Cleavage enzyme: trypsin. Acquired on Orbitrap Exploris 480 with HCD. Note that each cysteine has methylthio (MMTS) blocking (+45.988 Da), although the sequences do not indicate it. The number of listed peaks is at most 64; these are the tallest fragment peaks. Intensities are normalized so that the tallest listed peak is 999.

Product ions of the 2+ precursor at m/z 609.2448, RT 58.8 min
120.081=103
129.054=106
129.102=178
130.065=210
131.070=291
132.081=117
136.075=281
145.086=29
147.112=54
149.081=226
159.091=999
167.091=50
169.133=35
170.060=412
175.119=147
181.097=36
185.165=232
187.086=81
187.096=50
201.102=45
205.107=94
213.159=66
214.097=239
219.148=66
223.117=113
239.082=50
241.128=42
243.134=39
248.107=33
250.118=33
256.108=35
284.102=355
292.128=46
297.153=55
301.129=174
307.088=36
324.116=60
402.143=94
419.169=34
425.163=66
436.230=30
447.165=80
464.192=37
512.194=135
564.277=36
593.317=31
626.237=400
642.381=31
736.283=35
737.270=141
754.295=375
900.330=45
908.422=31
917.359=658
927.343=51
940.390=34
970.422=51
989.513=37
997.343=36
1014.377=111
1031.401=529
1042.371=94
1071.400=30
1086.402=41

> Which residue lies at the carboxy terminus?
Arginine, written R.

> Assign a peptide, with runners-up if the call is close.
1. WNYQNSTCR: 0.99

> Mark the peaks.
W immonium (159.091), y7 (917.359), y8 (1031.401), y5 (626.237), y6 (754.295), b2-NH3 (284.102), Y immonium (136.075), b2 (301.129), y1 (175.119), y6-NH3 (737.270), y4 (512.194), y8-NH3 (1014.377), b3-NH3 (447.165), y3 (425.163), y2 (324.116), internal-YQ (292.128), y7-NH3 (900.330), b3 (464.192), y2-NH3 (307.088), y6-H2O (736.283)

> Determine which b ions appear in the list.
b2 and b3.

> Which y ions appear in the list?
y1, y2, y3, y4, y5, y6, y7 and y8.

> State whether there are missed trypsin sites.
No missed cleavages.